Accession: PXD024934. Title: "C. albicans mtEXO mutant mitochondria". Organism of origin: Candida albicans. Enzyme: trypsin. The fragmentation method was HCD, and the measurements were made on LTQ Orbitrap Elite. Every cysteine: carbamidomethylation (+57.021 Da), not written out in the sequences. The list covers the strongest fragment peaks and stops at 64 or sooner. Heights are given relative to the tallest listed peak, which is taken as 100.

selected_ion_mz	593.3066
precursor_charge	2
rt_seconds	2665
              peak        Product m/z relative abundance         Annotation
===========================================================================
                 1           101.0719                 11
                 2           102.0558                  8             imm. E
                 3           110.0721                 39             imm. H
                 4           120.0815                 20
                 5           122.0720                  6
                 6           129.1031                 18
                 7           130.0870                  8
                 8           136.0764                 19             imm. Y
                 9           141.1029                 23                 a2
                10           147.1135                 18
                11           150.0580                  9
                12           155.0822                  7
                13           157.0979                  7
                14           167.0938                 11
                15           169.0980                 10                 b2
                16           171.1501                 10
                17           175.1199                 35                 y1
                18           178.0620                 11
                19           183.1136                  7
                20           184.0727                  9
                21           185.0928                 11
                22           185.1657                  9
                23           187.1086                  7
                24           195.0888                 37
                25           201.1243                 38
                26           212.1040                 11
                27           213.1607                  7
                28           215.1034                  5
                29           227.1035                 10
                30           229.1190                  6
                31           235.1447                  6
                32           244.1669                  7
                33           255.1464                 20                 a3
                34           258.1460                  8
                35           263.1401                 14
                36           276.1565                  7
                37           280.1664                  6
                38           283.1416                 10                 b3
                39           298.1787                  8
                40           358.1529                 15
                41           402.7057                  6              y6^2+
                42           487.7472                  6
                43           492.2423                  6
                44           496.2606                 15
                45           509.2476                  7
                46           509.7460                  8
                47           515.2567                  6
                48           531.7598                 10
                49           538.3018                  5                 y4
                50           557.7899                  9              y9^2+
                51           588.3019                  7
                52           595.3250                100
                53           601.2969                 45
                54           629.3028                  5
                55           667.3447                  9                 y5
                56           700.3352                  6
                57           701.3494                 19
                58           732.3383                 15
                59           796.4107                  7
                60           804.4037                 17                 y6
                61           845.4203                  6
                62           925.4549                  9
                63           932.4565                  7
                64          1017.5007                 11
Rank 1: APNVHEYLSR [99%]
Molecular formula: C52H80N16O16; Error: +4.1 ppm; Matched intensity: 24%; Bonds covered: 7 of 9; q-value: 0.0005
Probable second peptide in the scan: TGPSLMPGGNEK (2+, m/z 594.29): 147.1135 is y1, 276.1565 is y2, 601.2969 is y6, 732.3383 is y7, 845.4203 is y8, 932.4565 is y9